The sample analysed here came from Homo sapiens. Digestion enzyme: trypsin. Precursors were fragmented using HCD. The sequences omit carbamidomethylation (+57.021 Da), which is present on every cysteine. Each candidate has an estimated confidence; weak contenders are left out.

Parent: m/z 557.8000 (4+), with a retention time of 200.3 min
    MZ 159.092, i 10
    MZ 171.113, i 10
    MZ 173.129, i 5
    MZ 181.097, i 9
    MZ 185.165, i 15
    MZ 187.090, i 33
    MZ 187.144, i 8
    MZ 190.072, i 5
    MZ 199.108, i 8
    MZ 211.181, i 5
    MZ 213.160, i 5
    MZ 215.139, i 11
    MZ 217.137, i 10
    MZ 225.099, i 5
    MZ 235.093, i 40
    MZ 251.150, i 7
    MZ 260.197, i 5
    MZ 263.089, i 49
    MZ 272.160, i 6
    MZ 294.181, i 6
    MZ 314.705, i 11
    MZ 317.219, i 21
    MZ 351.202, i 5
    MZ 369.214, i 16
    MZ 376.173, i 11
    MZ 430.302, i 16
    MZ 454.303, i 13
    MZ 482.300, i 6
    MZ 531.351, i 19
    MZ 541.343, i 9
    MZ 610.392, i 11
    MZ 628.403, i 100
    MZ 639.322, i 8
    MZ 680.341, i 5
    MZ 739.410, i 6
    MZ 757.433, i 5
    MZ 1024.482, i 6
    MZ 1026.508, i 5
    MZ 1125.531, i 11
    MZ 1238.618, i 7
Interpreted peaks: 260.20 y2 | 317.22 y3 | 430.30 y4 | 531.35 y5 | 628.40 y6 | 314.71 y6++ | 263.09 b2 | 376.17 b3 | 610.39 y6-H2O | 235.09 a2 | 171.11 int(AV) | 181.10 int(PT-H2O) | 185.17 int(VL-CO) | 187.14 int(IT-CO) | 199.11 int(PT) | 213.16 int(VL) | 215.14 int(IT) | 225.10 int(HS) | 251.15 int(LH) | 272.16 int(TLG) | 369.21 int(AVPT) | 482.30 int(PTLGL) | 159.09 imm(W)
First choice: MMITSQDVLHSWAVPTLGLK as its M+1 isotope
Estimated probability: 90%
Formula: C100H163N25O28S2; Share of listed intensity explained: 74%; Source protein: Cytochrome c oxidase subunit 2 (MT-CO2, P00403); Residues: 152-171; Species: Homo sapiens; Neutral mass: 2227.171 Da (M+1 peak); Stretches of unproven order: T4-V14, L19-K20